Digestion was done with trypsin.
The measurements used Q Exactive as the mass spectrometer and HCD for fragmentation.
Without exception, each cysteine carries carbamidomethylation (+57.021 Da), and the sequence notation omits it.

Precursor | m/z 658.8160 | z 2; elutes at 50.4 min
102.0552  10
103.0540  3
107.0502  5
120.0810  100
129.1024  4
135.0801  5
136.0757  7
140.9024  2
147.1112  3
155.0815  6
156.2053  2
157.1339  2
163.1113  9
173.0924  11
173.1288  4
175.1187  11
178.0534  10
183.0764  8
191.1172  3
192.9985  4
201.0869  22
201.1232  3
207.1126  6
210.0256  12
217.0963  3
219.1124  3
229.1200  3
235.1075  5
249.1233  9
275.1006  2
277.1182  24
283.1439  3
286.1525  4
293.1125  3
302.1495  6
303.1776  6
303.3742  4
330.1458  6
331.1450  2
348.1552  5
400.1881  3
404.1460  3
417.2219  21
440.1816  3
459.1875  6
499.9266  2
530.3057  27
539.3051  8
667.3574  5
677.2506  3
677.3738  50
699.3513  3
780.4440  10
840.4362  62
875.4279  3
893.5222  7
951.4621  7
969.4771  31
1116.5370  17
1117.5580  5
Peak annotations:
a1	102.06
immonium F	120.08
immonium Y	136.08
a2	173.09
y1	175.12
b2-H2O	183.08
int. AF-CO	191.12
b2	201.09
int. AF	219.11
int. FE-CO	249.12
int. EY-H2O	275.10
int. FE	277.12
y2-NH3	286.15
int. EY	293.11
y2	303.18
b3-H2O	330.15
b3	348.16
y3	417.22
int. FEY	440.18
b4-H2O	459.19
y4	530.31
y5	677.37
y6	840.44
y7-H2O	951.46
y7	969.48
y8	1116.54
ID: EAFEYFINQR
Confidence: 0.99
Modified residues: none; Chemical formula: C61H85N15O18; Precursor mass error: -1.7 ppm; Intensity explained: 74%; Backbone bonds with an ion: 8 of 9; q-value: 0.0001; Residues whose order the peaks leave open: E1-A2